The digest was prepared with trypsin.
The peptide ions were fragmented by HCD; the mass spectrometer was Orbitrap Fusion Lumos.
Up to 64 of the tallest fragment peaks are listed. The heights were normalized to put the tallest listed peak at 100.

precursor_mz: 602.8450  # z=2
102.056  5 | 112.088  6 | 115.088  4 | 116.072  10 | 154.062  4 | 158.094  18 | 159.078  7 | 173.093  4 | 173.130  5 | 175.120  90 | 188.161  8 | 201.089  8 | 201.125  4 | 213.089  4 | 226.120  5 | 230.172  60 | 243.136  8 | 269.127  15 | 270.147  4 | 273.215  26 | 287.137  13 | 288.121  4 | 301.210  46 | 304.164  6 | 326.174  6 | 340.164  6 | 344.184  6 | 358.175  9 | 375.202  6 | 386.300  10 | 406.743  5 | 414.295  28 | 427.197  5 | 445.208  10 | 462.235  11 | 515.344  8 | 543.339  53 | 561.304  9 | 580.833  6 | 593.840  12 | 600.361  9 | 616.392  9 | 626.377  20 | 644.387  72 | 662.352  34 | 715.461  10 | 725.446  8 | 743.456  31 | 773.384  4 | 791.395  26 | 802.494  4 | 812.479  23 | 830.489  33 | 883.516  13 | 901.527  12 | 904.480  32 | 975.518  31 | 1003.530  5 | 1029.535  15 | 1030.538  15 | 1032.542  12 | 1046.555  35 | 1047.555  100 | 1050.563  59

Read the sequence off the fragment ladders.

From precursor m/z 602.8450 and charge 2+, the neutral mass comes to 1203.675 Da.

Beginning at water plus a proton (19.018), read the y ions from the C-terminus:
y1 175.120: +156.102 = R
y2 304.164: +129.044 = E
y3 375.202: +71.038 = A
y4 462.235: +87.033 = S
y5 561.304: +99.069 = V
y6 662.352: +101.048 = T
y7 791.395: +129.043 = E
y8 904.480: +113.085 = L/I
Beyond the last y ion, up to the whole peptide (MH+): 300.20 = A with the terminal +229.16

In the b series, reading runs from the N-terminus and begins at a proton (1.007):
b1 301.210: +300.203 = A with the terminal +229.16
b2 414.295: +113.085 = L/I
b3 543.339: +129.044 = E
b4 644.387: +101.048 = T
b5 743.456: +99.069 = V
b6 830.489: +87.033 = S
b7 901.527: +71.038 = A
What remains between the final b ion and the whole peptide (MH+, less water)? 285.15 = possibly E + R, or V + W

The match is [+229.1629]-AIETVSAER (calculated mass 1203.666 Da). The masses do not tell L from I, so that choice is not read from the ladders.

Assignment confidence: high, 99%
Fragment matches:
175.120  y1
304.164  y2
375.202  y3
462.235  y4
561.304  y5
662.352  y6
791.395  y7
904.480  y8
301.210  b1
414.295  b2
543.339  b3
644.387  b4
743.456  b5
830.489  b6
901.527  b7
158.094  y1-NH3
287.137  y2-NH3
358.175  y3-NH3
445.208  y4-NH3
773.384  y7-H2O
626.377  b4-H2O
725.446  b5-H2O
812.479  b6-H2O
883.516  b7-H2O
273.215  a1
386.300  a2
515.344  a3
616.392  a4
715.461  a5
802.494  a6
593.840  prec-H2O++
159.078  internal SA
173.093  internal AE-CO
173.130  internal TV-CO
201.089  internal AE
201.125  internal TV
243.136  internal IE
288.121  internal SAE
326.174  internal IET-H2O
344.184  internal IET
102.056  imm. E
112.088  imm. R-NH3
230.172  intact tag